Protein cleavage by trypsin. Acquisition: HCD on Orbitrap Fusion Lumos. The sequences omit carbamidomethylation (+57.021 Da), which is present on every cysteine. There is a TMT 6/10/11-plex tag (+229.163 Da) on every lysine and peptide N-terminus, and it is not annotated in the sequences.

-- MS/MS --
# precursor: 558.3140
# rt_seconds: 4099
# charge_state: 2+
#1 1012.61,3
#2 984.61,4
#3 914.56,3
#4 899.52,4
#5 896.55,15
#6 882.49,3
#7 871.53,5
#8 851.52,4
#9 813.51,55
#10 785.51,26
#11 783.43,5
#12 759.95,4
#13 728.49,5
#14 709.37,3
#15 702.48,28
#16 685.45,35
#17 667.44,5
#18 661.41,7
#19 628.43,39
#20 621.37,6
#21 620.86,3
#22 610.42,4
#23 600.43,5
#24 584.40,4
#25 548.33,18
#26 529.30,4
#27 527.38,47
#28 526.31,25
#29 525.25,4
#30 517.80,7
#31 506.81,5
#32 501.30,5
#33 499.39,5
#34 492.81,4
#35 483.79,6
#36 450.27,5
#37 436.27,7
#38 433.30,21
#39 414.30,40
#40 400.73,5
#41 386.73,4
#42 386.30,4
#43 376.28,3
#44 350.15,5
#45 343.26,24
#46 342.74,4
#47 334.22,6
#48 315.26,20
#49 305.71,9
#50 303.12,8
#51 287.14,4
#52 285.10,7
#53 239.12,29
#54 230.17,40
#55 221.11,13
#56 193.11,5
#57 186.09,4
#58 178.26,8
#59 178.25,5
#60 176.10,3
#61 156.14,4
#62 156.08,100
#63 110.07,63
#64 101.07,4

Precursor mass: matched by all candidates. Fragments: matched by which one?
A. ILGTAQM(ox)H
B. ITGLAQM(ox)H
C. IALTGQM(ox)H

Option C: IALTGQM(ox)H.

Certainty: 99%
Peak annotations: 101.07 (imm. Q); 110.07 (imm. H); 156.08 (y1+); 186.09 (internal-GQ); 230.17 (whole tag); 239.12 (y2-CH4SO+); 285.10 (y2-H2O+); 287.14 (internal-TGQ); 303.12 (y2+); 315.26 (a1+); 343.26 (b1+); 386.30 (a2+); 414.30 (b2+); 499.39 (a3+); 525.25 (y5-CH4SO+); 526.31 (p-CH4SO++); 527.38 (b3+); 600.43 (a4+); 610.42 (b4-H2O+); 628.43 (b4+); 667.44 (b5-H2O+); 685.45 (b5+); 709.37 (y7-CH4SO+); 785.51 (a6+); 813.51 (b6+); 896.55 (b7-CH4SO+)